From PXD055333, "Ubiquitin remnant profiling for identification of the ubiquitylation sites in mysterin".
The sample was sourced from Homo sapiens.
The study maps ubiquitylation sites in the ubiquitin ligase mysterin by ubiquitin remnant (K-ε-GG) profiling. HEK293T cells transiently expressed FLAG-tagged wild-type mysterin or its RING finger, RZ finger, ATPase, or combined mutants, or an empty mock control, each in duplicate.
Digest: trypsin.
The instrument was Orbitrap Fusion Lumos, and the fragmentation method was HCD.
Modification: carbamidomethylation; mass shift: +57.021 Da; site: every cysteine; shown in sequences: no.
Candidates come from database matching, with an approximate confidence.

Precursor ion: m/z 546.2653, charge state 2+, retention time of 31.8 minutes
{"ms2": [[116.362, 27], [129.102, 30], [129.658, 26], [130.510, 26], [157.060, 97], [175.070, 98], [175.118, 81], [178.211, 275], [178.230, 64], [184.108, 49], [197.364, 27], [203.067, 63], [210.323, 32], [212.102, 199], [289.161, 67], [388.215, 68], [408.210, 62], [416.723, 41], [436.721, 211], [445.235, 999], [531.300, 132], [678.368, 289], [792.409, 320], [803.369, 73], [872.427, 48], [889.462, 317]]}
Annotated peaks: 175.118 is y1 +R, 289.161 is y2 +N, 531.300 is y3 +K[GG], 678.368 is y4 +F, 792.409 is y5 +N, 889.462 is y6 +P, 445.235 is y6^2, 203.067 is b2 +SD, 803.369 is b6, 872.427 is y6-NH3, 436.721 is y6-NH3^2, 175.070 is a2, 184.108 is internal PN-CO, 212.102 is internal PN
Top candidate: SDPNFK[GG]NR
Match confidence: almost certain, 99%
Mods: a diglycine remnant of ubiquitin on K6 | Calculated mass: 1090.5156 Da | Share of listed intensity explained: 79% | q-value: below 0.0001 | Source protein: Mitochondrial import receptor subunit TOM20 homolog (TOMM20, Q15388) | Species: Homo sapiens | Neutral mass: 1090.516 Da | Order not shown by the fragments: S1-D2